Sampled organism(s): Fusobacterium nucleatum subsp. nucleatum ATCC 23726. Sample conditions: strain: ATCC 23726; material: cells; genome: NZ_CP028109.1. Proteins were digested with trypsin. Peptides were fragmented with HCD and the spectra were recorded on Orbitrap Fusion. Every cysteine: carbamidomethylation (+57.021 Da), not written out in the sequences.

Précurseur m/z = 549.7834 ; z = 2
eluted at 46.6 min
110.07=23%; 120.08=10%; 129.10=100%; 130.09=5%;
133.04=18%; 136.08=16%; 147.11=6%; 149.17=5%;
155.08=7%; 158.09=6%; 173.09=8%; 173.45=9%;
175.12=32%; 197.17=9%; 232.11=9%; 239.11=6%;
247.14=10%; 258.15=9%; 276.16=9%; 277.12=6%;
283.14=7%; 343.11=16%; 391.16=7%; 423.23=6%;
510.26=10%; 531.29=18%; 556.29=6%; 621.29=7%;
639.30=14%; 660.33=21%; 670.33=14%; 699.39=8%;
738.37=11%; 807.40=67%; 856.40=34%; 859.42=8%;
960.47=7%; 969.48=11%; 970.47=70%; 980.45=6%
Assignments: y1 175.12 | y4 531.29 | y5 660.33 | y6 807.40 | y7 970.47 | y1-NH3 158.09 | internal FEN 391.16 | F immonium 120.08 | Y immonium 136.08
Candidates: {"KYFENIER": "very strong, 99%"}
Mods: none | Elemental formula: C50H75N13O15 | Mass error: +1.5 ppm | Bonds covered: 5 of 7 | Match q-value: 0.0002 | Neutral mass: 1097.552 Da | Stretches of unproven order: N5-E7
Probably mixed in: EACVESFEK, 2+, precursor 549.74. Ions: y1 147.11 | y2 276.16 | y3 423.23 | y4 510.26 | y5 639.30 | y6 738.37